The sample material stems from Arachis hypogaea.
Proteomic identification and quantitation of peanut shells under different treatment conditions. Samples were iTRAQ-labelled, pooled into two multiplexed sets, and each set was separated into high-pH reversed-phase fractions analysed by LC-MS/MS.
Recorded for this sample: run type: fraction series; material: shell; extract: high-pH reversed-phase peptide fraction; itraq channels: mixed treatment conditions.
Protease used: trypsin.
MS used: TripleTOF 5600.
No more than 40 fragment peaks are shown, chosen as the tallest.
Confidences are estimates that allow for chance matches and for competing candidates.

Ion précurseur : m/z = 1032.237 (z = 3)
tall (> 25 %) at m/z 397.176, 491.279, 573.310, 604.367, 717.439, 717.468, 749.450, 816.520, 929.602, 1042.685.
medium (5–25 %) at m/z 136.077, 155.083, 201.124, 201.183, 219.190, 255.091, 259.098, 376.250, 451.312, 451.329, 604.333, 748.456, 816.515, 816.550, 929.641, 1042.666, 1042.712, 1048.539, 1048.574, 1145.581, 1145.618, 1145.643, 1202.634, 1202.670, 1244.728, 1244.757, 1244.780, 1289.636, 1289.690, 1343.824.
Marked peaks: 451.31 is y1 +K(+304.21) | 749.45 is y4 +PNS | 1048.57 is y7 +PSD | 1145.62 is y8 +P | 573.31 is y8 2+ | 1202.63 is y9 +G | 376.25 is b1 +(+304.21)-A | 491.28 is b2 +D | 604.37 is b3 +L | 717.44 is b4 +L | 816.52 is b5 +V | 929.60 is b6 +L | 1042.69 is b7 +L | 1244.73 is b9 +SD | 1343.82 is b10 +V | 155.08 is internal-GP | 201.12 is internal-LS | 397.18 is internal-PPSD | 136.08 is Imm-Y
Top candidate: (+304.21)-ADLLVLLSDVEGLYSGPPSDPNSK(+304.21)
How sure: 99%
PTMs: an iTRAQ 8-plex tag on the N-terminus and an iTRAQ 8-plex tag on K24
Share of listed intensity explained: 63%
Precursor neutral mass: 3093.689 Da
Residues whose order the peaks leave open: S8-D9, E11-S15, P18-D20, P21-S23